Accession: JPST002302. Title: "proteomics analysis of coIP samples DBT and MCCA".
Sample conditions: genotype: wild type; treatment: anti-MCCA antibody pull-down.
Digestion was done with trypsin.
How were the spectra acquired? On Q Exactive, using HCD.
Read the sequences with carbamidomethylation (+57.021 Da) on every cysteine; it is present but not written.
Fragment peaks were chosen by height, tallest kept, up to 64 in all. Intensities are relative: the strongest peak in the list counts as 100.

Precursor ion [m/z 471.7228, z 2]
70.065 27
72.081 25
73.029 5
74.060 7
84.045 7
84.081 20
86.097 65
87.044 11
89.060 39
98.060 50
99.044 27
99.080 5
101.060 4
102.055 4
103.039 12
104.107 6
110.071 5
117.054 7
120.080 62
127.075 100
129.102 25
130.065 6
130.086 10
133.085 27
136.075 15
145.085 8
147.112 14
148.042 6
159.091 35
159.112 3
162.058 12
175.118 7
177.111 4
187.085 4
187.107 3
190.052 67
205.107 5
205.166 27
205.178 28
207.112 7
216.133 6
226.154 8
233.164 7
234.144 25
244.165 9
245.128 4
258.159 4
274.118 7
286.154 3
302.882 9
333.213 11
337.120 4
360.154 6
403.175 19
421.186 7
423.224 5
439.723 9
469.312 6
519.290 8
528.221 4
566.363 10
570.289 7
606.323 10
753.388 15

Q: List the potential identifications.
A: [Acetyl]-M[Oxidation]FSWVSK 99%

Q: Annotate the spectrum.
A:
72.081	imm(V)
84.081	imm(K-NH3)
120.080	imm(F)
129.102	y1-H2O
130.086	y1-NH3
147.112	y1
159.091	imm(W)
162.058	a1
190.052	b1
216.133	y2-H2O
234.144	y2
333.213	y3
337.120	b2
360.154	b3-CH4SO
403.175	internal-FSW-H2O
421.186	internal-FSW
439.723	precursor-CH4SO^2
519.290	y4
606.323	y5
753.388	y6

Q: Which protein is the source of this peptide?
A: EH domain-containing protein 1 (Ehd1, Q9WVK4), residues 1 to 7.

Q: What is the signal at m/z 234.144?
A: The m/z 234.144 peak is y2, meaning the last 2 residues (SK), charge 1+.